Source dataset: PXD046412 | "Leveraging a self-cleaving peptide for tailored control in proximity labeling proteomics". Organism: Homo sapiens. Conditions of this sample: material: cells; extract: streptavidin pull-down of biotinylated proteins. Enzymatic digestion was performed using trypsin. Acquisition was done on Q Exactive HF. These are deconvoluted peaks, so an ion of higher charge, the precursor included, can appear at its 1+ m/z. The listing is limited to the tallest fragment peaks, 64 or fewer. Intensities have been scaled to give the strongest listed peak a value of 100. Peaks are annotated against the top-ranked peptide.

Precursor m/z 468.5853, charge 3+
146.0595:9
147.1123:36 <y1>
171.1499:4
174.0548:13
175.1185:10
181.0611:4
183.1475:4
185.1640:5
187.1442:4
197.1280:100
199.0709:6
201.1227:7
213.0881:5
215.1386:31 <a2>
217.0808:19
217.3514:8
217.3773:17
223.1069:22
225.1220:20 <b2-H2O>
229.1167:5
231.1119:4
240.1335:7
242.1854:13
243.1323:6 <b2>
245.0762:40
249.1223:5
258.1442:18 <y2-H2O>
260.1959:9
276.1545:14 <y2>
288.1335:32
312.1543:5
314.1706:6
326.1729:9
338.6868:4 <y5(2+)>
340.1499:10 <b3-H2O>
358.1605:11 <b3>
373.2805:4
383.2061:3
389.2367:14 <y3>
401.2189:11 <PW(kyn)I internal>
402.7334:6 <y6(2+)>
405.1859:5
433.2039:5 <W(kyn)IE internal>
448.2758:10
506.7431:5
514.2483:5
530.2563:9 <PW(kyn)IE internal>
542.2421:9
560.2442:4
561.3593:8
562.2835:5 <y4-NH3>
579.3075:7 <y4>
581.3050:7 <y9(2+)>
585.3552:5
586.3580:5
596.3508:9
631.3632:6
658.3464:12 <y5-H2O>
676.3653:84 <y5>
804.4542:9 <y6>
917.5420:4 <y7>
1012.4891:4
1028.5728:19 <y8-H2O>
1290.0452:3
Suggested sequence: ELDELKPW(kyn)IEK
Probability: 0.90
Calculated mass: 1402.7344 Da
Mass error: -0.2 ppm
Intensity explained: 43%
Cleavages seen: 9 of 10
Protein's organism: Homo sapiens
Order taken from the database: E1-L2